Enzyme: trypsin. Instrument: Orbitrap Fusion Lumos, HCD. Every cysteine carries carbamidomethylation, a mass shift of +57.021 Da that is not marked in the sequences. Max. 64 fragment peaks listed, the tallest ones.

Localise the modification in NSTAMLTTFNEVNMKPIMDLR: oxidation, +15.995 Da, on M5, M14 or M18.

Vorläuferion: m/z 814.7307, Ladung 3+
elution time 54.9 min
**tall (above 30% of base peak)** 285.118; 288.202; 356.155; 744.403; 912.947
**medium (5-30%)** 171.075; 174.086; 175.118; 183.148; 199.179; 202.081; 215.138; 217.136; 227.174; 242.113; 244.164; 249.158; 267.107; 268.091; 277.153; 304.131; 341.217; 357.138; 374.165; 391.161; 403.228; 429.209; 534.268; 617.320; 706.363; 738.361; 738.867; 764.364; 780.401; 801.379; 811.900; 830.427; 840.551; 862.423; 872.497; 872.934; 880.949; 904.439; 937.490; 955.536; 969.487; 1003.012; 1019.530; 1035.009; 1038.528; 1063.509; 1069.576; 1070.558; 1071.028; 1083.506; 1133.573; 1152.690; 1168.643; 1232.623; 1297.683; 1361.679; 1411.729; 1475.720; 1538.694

NSTAMLTTFNEVNM[Oxidation]KPIMDLR, with M14 as the site. The signal assigned to y4 at 534.268, y6 at 744.403 and y7 at 872.497 is compatible with M14 and not with M18. M14 fits y15^2 at 912.947, y16^2 at 969.487 and y9 at 1133.573; the alternative, M5, fails to.

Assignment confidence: 99%
Assigned peaks: 174.086 a2 | 175.118 y1 | 202.081 b2 | 215.138 int(LT) | 285.118 b3-H2O | 288.202 y2 | 304.131 int(TAM) | 356.155 b4-H2O | 357.138 b4-NH3 | 374.165 b4 | 391.161 int(FNE) | 403.228 y3 | 534.268 y4 | 706.363 y12-CH4SO^2 | 738.361 y12^2 | 738.867 y12^2 13C | 744.403 y6 | 811.900 y13^2 | 830.427 y14-CH4SO^2 | 862.423 y14^2 | 872.497 y7 | 880.949 y15-CH4SO^2 | 904.439 y15-NH3^2 | 912.947 y15^2 | 937.490 y16-CH4SO^2 | 955.536 y8-CH4SO | 969.487 y16^2 | 1003.012 y17-CH4SO^2 | 1019.530 y8 | 1035.009 y17^2 | 1069.576 y9-CH4SO | 1133.573 y9 | 1168.643 y10-CH4SO | 1297.683 y11-CH4SO | 1361.679 y11 | 1411.729 y12-CH4SO | 1475.720 y12